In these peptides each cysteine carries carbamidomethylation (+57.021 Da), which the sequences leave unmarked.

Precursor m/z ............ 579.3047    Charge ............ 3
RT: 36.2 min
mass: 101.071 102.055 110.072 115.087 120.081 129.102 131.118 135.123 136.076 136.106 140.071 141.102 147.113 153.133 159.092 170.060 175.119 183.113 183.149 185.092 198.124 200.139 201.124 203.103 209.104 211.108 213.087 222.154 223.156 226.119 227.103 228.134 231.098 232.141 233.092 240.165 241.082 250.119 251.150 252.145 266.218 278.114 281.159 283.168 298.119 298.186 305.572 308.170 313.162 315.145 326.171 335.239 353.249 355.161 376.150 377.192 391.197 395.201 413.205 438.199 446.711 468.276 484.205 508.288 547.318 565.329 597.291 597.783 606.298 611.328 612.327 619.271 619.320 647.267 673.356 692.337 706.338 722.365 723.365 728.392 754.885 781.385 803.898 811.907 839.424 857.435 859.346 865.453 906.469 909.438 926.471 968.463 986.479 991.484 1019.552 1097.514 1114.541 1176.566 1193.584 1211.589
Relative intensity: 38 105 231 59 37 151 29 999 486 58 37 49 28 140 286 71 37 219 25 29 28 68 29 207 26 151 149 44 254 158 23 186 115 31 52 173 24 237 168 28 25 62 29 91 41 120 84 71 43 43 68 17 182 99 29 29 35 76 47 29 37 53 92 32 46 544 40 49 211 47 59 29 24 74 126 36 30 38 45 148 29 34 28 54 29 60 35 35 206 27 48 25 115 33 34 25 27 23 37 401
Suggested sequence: LNYK[Label:13C(6)]PQEEYPDLSK[Label:13C(6)], probability 99%
Mods: a heavy SILAC label on K4 and a heavy SILAC label on K14
Chemical formula: C66[13C]12H118N18O26
Calculated monoisotopic mass: 1734.8867 Da
Source protein: Creatine kinase M-type (Ckm, P07310)
Location: 12-25
Species: Mus musculus
Order not fixed by the main ion series: none
Annotation: 101.071: immonium Q; 102.055: immonium E; 135.123: y1-H2O; 136.076: immonium Y; 136.106: y1-NH3; 153.133: y1; 200.139: a2; 211.108: b2-NH3; 222.154: y2-H2O; 228.134: b2; 240.165: y2; 283.168: y5 2+; 326.171: internal-PDL; 335.239: y3-H2O; 353.249: y3; 355.161: internal-PQE; 376.150: internal-YPD; 391.197: b3; 413.205: internal-PDLS; 468.276: y4; 484.205: internal-PQEE; 508.288: b4-NH3; 547.318: y5-H2O; 565.329: y5; 597.291: y10-H2O 2+; 597.783: y10-NH3 2+; 606.298: y10 2+; 647.267: internal-PQEEY; 673.356: y11 2+; 728.392: y6; 754.885: y12 2+; 811.907: y13 2+; 839.424: y7-H2O; 857.435: y7; 968.463: y8-H2O; 986.479: y8; 991.484: b8-NH3; 1097.514: y9-NH3; 1114.541: y9; 1193.584: y10-H2O; 1211.589: y10

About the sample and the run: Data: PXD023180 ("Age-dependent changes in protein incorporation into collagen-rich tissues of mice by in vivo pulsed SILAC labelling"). Species sampled: Mus musculus. Conditions of this sample: treatment: pulsed SILAC heavy lysine diet. The proteins had been digested by trypsin. Tandem mass spectra were obtained by HCD.